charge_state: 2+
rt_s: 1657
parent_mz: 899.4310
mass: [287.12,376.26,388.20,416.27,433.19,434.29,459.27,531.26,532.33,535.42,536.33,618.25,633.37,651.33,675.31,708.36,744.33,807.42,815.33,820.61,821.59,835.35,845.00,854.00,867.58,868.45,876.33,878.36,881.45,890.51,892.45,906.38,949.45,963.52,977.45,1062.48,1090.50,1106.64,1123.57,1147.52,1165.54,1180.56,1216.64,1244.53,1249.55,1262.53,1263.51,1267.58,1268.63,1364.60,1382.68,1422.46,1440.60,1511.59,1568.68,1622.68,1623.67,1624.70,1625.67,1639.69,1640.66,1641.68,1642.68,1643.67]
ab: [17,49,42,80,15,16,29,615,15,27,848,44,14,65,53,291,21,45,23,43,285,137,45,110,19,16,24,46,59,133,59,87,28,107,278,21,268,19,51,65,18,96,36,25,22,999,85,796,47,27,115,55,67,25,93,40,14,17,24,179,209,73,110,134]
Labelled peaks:
mz,ion
1262.53,b(11)
536.33,y(2)
1267.58,y(10)
531.26,b(3)
708.36,y(4)
821.59,y(5)
977.45,b(8)
1090.50,b(9)
835.35,b(6)
890.51,prec-H2O^2+
1382.68,y(11)
963.52,y(7)
1180.56,y(9)
906.38,b(7)
1263.51,b(11) M+1
416.27,b(2)
651.33,y(3)
1147.52,b(10)
892.45,y(6)
1422.46,b(12)
675.31,b(5)
1123.57,y(8)
376.26,y(1)
1268.63,y(10) M+1
878.36,a(7)
807.42,a(6)
618.25,b(4)
388.20,a(2)
949.45,a(8)
1364.60,y(11)-H2O
1244.53,b(11)-H2O
1511.59,y(12)
1249.55,y(10)-H2O
1062.48,a(9)
287.12,b(1)
532.33,b(3) M+1
633.37,y(3)-H2O
Best candidate: (+229.16)-GEDSGC(+57.02)AALGDC(+57.02)K(+229.16), probability 0.99
Mods: a TMT 6/10/11-plex tag on the N-terminus, carbamidomethylation on C6, carbamidomethylation on C12 and a TMT 6/10/11-plex tag on K13
Monoisotopic mass: 1796.8439 Da
Precursor error: +2.0 ppm
Intensity explained: 80%
Bond coverage: 12 of 12
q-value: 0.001
Observed mass: 1796.847 Da
Residues the ladder does not order: none

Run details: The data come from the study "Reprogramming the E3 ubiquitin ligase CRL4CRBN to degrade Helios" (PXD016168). The sample comes from Homo sapiens. Conditions of this sample: run type: fraction series; strain: Jurkat; material: cells; health: T-cell acute lymphoblastic leukemia cell line; time: 4 hours; tmt channels: vehicle (DMSO) x3, ALV1 1 µM, ALV2 1 µM; fraction: 4. Digestion was done with trypsin. Acquired on Orbitrap Fusion Lumos with CID. Low-resolution MS/MS; allow 0.5 m/z on fragment masses.